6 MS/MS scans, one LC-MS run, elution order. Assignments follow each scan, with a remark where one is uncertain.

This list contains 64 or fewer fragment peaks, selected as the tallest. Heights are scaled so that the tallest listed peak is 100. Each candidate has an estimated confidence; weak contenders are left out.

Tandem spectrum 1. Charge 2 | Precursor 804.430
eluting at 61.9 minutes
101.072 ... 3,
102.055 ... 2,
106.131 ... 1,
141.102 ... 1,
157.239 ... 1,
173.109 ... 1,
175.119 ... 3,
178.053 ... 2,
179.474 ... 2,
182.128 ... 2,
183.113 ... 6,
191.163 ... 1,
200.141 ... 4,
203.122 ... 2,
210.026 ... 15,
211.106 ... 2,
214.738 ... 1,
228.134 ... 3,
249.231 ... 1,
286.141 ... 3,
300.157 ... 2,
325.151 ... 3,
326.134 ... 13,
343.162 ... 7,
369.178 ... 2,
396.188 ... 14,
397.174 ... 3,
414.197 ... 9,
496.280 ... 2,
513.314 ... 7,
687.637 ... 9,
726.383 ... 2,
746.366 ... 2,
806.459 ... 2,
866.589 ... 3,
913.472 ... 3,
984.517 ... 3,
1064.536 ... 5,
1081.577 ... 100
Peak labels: 101.072: a1, 175.119: y1, 200.141: a2, 211.106: b2-NH3, 228.134: b2, 286.141: int. VDA, 300.157: int. DAI, 325.151: b3-H2O, 326.134: b3-NH3, 343.162: b3, 396.188: b4-H2O, 397.174: b4-NH3, 414.197: b4, 496.280: y4-NH3, 513.314: y4, 913.472: y8, 984.517: y9, 1064.536: y10-NH3, 1081.577: y10
Assignment: QVDAIPANGQTPIQR
Posterior probability: 99%
Next best: nothing close
Calculated mass: 1606.8427 Da
Bonds covered: 8 of 14
Cleavage: one end was not made by the enzyme

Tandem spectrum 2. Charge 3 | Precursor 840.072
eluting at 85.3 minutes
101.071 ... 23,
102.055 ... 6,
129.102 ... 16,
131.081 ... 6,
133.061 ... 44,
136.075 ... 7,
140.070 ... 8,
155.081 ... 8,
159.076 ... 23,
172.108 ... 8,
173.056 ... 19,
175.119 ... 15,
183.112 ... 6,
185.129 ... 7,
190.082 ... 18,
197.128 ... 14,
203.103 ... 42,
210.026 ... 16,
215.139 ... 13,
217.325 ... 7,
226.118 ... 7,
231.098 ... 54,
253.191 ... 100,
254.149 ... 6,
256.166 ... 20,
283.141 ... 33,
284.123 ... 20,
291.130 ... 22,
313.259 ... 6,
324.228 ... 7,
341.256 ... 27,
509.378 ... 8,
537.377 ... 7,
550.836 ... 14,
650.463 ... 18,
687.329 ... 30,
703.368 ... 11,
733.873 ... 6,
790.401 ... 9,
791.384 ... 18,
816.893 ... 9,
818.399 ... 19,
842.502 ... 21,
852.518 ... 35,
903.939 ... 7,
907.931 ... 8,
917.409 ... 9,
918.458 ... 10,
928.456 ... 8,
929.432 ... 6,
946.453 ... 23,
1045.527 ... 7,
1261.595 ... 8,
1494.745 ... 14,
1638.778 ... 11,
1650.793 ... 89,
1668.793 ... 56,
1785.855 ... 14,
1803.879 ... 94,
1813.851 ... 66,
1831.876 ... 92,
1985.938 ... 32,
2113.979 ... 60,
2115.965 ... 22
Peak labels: 101.071: imm(Q), 102.055: imm(E), 175.119: y1, 203.103: a2, 231.098: b2, 703.368: y6, 818.399: y7, 928.456: y8-H2O, 929.432: y8-NH3, 946.453: y8, 1045.527: y9, 1261.595: y11
Assignment: TEIDKPSQMQVTDVQDNSIS(+27.99)VR
Posterior probability: 20%
Next best: TEIDKPSQMQVTDVQDNS(+27.99)ISVR (20%)
The site of the modification is ambiguous.

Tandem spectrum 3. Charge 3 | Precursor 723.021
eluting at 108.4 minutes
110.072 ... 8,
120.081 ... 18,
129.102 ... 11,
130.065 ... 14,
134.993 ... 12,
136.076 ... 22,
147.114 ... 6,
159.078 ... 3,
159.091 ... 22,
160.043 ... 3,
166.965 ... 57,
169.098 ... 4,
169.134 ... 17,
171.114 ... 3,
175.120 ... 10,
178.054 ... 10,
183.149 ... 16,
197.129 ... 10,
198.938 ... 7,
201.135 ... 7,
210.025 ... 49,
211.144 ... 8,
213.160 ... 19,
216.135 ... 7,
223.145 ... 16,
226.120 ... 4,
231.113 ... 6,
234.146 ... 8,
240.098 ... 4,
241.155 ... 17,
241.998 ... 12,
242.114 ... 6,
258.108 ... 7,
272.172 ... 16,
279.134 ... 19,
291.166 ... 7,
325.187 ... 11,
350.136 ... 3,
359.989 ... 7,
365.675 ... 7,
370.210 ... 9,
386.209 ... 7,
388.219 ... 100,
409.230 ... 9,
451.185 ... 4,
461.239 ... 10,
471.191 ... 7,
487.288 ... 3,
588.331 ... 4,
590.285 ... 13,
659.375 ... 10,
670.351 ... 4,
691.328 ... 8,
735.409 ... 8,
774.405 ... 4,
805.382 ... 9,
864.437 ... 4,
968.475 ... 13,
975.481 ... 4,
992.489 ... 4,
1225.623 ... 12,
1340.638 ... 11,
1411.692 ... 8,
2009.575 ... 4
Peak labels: 120.081: imm(F), 129.102: y1-H2O, 136.076: imm(Y), 147.114: y1, 159.078: int. TG, 169.134: int. PV-CO, 197.129: int. PV, 213.160: a2, 216.135: y2-H2O, 223.145: b2-H2O, 234.146: y2, 240.098: int. QE-H2O, 241.155: b2, 242.114: int. PGS, 258.108: int. QE, 291.166: y3, 325.187: int. PVQ, 350.136: int. YGE, 370.210: y4-H2O, 386.209: b3-H2O, 388.219: y4, 451.185: int. TYGE, 461.239: b4, 487.288: y5, 588.331: y6, 590.285: b5, 691.328: b6, 735.409: y7, 805.382: b8, 864.437: y8, 975.481: y9-NH3, 992.489: y9
Assignment: (+26.02)-ITYGETGGSSPVQEFTVPGSK
Posterior probability: 90%
Next best: nothing close
Calculated mass: 2166.0481 Da
Bonds covered: 14 of 20

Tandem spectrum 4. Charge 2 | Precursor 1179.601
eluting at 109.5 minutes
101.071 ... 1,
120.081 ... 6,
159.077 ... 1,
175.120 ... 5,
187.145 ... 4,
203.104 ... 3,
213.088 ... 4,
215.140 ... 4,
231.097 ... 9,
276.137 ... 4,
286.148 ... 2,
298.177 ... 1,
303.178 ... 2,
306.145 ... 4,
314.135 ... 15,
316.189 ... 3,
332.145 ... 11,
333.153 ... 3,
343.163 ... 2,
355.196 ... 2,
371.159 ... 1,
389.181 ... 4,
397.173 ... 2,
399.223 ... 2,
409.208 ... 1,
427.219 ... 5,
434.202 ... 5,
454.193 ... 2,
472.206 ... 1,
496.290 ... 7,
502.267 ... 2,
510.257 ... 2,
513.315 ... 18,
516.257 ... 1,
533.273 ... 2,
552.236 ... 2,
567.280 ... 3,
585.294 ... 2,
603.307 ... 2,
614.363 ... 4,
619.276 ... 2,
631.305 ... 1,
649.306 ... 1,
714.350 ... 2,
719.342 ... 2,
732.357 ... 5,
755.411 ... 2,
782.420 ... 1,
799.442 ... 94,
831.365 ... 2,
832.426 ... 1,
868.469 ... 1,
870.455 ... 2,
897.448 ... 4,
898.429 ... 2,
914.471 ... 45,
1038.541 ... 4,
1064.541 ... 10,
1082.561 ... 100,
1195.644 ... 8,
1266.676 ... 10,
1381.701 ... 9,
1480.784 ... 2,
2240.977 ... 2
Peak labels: 101.071: imm(Q), 120.081: imm(F), 159.077: int. TG, 175.120: y1, 187.145: int. TI-CO, 203.104: a2, 213.088: b2-H2O, 215.140: int. TI, 231.097: b2, 276.137: int. FQ, 286.148: y2-NH3, 298.177: int. TIT-H2O, 303.178: y2, 306.145: int. TGF, 314.135: b3-H2O, 316.189: int. TIT, 332.145: b3, 333.153: int. GFQ, 343.163: int. QVD, 399.223: int. VDAI, 427.219: b4-H2O, 434.202: int. TGFQ, 496.290: y4-NH3, 513.315: y4, 585.294: b6-H2O, 614.363: y5, 732.357: b7-H2O, 782.420: y7-NH3, 799.442: y7, 897.448: y8-NH3, 914.471: y8, 1082.561: y10, 1195.644: y11, 1266.676: y12, 1381.701: y13, 1480.784: y14
Assignment: TETITGFQVDAIPAN(+0.98)GQTPIQR
Posterior probability: 99%
Next best: nothing close
Calculated mass: 2357.1863 Da
Bonds covered: 13 of 21

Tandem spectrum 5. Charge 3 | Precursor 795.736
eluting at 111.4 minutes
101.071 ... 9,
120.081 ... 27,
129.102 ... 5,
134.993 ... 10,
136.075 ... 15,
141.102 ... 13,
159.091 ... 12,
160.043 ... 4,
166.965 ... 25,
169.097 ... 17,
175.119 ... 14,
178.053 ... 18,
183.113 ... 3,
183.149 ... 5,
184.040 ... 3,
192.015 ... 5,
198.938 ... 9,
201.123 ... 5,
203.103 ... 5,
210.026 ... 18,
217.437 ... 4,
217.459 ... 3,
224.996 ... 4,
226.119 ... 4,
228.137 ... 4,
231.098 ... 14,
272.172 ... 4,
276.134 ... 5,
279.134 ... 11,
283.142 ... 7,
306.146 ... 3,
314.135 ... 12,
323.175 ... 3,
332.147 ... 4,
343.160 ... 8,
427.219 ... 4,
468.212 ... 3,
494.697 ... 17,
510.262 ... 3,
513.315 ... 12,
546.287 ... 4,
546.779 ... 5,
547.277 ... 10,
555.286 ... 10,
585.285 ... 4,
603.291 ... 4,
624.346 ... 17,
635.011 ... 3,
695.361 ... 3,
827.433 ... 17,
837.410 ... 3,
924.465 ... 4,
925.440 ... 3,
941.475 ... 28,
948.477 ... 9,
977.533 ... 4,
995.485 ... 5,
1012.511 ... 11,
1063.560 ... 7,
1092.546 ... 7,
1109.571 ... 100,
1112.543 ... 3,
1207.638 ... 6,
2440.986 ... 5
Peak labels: 101.071: imm(Q), 120.081: imm(F), 141.102: int. PA-CO, 169.097: int. PA, 175.119: y1, 203.103: a2, 228.137: int. QV, 231.098: b2, 276.134: int. FQ, 283.142: int. PAN, 306.146: int. TGF, 314.135: b3-H2O, 332.147: b3, 343.160: int. QVD, 427.219: b4-H2O, 513.315: y4, 546.287: b5, 546.779: y10-NH3 2+, 555.286: y10 2+, 585.285: b6-H2O, 603.291: b6, 624.346: y5-H2O, 827.433: y7, 924.465: y8-NH3, 941.475: y8, 995.485: y9-NH3, 1012.511: y9, 1092.546: y10-NH3, 1109.571: y10
Assignment: TETITGFQVDAIPANGQT(+27.99)PIQR
Posterior probability: 40%
Next best: nothing close

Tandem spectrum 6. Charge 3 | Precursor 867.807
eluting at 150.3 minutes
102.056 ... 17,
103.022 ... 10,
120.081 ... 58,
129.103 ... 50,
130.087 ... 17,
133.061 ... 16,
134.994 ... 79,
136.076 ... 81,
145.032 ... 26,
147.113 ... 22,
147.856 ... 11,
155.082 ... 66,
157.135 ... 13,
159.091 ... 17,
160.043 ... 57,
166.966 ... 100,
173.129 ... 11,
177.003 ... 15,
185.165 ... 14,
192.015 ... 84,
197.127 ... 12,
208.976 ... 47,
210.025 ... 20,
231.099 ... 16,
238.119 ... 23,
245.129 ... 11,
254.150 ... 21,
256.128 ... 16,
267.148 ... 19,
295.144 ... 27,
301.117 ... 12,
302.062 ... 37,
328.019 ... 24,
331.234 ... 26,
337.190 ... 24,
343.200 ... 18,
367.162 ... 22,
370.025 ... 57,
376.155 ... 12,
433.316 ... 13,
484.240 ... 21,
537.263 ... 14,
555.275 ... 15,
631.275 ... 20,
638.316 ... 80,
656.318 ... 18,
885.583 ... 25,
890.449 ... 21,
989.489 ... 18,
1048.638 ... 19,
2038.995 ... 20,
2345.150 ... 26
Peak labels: 102.056: imm(E), 129.103: y1-H2O, 130.087: y1-NH3, 136.076: imm(Y), 147.113: y1, 155.082: b2, 238.119: int. PGT-H2O, 254.150: b3, 256.128: int. PGT, 331.234: y3, 337.190: b4-H2O, 343.200: int. TIQ, 484.240: b5, 537.263: b6-H2O, 555.275: b6, 638.316: b7-H2O, 656.318: b7, 885.583: y8, 1048.638: y9
Assignment: PGVTEATITGLEPGTEYTIQVIALK
Posterior probability: 90%
Next best: nothing close
Calculated mass: 2600.3949 Da
Bonds covered: 9 of 24

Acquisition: Protein digestion was performed with trypsin. Measurements were performed with Q Exactive HF as the instrument.